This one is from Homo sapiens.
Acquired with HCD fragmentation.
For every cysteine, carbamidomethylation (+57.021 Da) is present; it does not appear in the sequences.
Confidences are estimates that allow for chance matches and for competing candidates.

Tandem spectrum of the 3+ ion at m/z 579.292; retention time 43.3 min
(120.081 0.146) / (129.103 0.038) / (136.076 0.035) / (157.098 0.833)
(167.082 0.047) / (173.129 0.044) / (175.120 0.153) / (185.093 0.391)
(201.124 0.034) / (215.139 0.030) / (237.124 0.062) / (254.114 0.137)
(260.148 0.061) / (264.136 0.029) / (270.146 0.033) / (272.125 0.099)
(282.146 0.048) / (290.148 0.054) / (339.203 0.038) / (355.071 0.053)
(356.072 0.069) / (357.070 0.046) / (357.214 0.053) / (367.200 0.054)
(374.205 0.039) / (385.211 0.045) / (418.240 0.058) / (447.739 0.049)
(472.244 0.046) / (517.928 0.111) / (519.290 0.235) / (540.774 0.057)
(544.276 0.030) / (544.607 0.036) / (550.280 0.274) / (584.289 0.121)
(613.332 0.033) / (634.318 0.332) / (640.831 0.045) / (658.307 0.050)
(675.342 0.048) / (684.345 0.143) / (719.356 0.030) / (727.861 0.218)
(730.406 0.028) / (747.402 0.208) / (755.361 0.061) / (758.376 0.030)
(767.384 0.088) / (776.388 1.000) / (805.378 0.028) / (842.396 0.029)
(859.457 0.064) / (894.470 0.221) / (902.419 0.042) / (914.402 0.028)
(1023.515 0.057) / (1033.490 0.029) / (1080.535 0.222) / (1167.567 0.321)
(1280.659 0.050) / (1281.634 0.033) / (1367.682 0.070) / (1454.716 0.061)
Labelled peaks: imm(F) 120.081, a2 157.098, b2-H2O 167.082, SL-CO internal 173.129, y1 175.120, b2 185.093, SL internal 201.124, PSS-H2O internal 254.114, y4++ 260.148, b3-H2O 264.136, PSS internal 272.125, b3 282.146, y2 290.148, y6++ 374.205, PSSL internal 385.211, y3 418.240, y7++ 447.739, PSSLS internal 472.244, y14+++ 517.928, y4 519.290, y9++ 540.774, y15+++ 550.280, y10++ 584.289, y5 634.318, y11++ 640.831, y12-H2O++ 675.342, y12++ 684.345, y13-NH3++ 719.356, y13++ 727.861, y6 747.402, y14-H2O++ 767.384, y14++ 776.388, b9 842.396, y7 894.470, y8 1023.515, y9 1080.535, y10 1167.567, y11 1280.659, y12 1367.682, y13 1454.716
Matches:
#1 SPPSSLSGEFLDTKDR (0.99)
Theoretical neutral mass: 1734.8424 Da; Cleavages seen: 15 of 15; Observed mass: 1734.854 Da